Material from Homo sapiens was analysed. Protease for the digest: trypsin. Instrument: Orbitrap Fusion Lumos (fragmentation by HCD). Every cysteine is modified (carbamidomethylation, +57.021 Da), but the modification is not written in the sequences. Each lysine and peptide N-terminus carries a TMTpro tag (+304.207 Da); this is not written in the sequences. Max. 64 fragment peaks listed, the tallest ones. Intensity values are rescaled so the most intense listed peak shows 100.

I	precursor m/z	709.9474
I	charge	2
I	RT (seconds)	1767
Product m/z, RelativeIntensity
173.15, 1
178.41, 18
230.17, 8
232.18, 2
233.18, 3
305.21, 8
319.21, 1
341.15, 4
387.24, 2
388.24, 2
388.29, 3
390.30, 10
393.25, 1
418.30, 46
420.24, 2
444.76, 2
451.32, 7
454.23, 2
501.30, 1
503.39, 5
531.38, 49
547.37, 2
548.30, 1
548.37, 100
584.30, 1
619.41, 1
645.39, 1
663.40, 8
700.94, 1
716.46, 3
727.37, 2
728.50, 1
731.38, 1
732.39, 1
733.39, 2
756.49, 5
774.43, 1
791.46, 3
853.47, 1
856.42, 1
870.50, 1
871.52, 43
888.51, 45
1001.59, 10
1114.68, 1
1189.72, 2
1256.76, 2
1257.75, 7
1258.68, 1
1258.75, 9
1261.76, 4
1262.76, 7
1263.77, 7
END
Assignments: y2 (548.37); b2 (531.38); b1 (418.30); y5 (888.51); b5 (871.52); y6 (1001.59); a1 (390.30); y3 (663.40); cleaved tag (305.21); y1 (451.32); a2 (503.39); b4 (756.49); internal PQD (341.15); y4 (791.46); y5^2 (444.76); internal LPQD (454.23); y4-NH3 (774.43); prec-H2O^2 (700.94); y3-H2O (645.39); a4 (728.50); y6^2 (501.30); y5-H2O (870.50)
Interpretation: LLPQDPK
Estimated probability: 99%
Lower-ranked matches: n/a
Molecular formula: C53[13C]14H113N11[15N]4O17
Theoretical neutral mass: 1417.8790 Da
Error: +0.9 ppm